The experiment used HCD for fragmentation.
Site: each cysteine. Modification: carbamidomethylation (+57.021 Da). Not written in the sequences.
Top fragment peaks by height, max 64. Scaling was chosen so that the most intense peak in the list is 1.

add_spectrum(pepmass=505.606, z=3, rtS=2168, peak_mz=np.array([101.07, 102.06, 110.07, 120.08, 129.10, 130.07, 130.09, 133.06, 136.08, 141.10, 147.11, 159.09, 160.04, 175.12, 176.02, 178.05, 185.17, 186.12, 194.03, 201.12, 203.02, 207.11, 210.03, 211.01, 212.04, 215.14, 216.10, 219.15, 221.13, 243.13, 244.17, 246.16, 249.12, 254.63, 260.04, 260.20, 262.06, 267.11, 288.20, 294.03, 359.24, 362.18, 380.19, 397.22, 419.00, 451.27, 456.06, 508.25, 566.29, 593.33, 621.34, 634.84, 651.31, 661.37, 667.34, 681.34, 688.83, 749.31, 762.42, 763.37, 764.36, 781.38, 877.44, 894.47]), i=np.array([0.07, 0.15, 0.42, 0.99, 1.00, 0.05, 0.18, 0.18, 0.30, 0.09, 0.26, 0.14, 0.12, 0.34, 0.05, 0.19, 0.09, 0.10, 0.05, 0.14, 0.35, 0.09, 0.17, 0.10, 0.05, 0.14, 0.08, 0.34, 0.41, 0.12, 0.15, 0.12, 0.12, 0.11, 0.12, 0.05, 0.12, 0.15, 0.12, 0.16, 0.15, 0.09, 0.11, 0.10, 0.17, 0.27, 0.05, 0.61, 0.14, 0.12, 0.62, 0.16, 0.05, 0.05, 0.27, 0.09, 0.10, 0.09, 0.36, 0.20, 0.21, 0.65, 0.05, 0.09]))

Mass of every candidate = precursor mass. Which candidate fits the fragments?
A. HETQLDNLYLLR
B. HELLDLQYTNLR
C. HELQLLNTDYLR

HELQLLNTDYLR, option C. Matching b and y ions: 3 for A, 4 for B and 12 for C.

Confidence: 99%
Ions assigned:
175.12: y1
288.20: y2
451.27: y3
566.29: y4
667.34: y5
781.38: y6
894.47: y7
267.11: b2
380.19: b3
508.25: b4
254.63: b4++
621.34: b5
763.37: y6-H2O
764.36: y6-NH3
877.44: y7-NH3
362.18: b3-H2O
101.07: immonium Q
102.06: immonium E
110.07: immonium H
136.08: immonium Y